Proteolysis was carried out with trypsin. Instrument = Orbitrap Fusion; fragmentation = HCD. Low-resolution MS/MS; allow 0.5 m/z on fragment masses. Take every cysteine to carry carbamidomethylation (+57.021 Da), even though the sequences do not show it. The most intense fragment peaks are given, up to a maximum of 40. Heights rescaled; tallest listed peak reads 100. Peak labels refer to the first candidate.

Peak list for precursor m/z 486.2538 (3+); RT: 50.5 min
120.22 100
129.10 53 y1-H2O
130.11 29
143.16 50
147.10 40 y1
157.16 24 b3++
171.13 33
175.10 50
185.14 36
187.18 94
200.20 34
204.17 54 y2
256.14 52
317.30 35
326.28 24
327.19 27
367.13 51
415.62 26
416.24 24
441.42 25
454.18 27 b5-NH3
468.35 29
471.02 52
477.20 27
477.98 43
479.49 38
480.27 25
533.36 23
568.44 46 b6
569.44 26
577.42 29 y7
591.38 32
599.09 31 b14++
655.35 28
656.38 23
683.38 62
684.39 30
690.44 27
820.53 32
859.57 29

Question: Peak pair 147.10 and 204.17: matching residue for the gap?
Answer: For a gap of 57.07, the match is glycine (G), with residue mass 57.02.

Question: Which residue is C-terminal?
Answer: It is lysine (K).

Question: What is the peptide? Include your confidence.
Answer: SKPGTPGTPGGATSGGK
Certainty: 0.95